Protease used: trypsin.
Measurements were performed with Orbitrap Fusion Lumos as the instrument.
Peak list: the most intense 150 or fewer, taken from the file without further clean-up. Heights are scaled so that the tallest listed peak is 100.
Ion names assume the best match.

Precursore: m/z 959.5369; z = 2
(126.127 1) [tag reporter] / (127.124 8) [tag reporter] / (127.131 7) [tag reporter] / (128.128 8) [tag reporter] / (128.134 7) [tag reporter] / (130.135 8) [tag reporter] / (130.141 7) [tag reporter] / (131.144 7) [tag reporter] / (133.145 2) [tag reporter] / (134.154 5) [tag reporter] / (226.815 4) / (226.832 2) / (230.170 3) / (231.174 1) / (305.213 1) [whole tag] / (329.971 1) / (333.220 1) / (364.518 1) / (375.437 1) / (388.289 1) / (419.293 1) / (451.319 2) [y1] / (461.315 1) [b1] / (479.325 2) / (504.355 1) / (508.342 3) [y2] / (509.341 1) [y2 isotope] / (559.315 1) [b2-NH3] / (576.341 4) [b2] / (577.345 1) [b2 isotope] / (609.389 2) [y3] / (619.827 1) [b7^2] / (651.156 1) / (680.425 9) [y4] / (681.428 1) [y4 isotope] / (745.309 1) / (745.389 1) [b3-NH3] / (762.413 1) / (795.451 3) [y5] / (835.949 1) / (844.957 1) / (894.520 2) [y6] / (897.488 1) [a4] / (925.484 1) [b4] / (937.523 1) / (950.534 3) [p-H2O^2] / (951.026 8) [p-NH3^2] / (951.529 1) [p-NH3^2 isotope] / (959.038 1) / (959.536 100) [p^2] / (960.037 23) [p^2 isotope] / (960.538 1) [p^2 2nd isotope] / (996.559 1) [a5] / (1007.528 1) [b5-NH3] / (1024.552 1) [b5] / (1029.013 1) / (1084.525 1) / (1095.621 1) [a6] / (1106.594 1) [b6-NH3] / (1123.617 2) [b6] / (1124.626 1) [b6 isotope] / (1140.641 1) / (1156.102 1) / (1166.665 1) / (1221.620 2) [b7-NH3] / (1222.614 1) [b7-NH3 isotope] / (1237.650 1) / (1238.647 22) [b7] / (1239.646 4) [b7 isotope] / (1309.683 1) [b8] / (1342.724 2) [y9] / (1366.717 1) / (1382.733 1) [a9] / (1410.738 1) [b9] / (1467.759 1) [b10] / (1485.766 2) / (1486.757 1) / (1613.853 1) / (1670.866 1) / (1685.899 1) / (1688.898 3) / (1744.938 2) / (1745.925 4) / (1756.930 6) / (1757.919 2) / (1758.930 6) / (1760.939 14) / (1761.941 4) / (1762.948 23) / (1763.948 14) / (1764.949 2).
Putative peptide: [+304.2071]-RDWYVVDATGK[+304.2071]
Match confidence: almost certain
Theoretical neutral mass: 1917.0605 Da
Mass error: -0.7 ppm
Explained intensity: 72%
Cleavages seen: 9 of 10
Neutral mass: 1917.059 Da
Residues whose order the peaks leave open: W3-Y4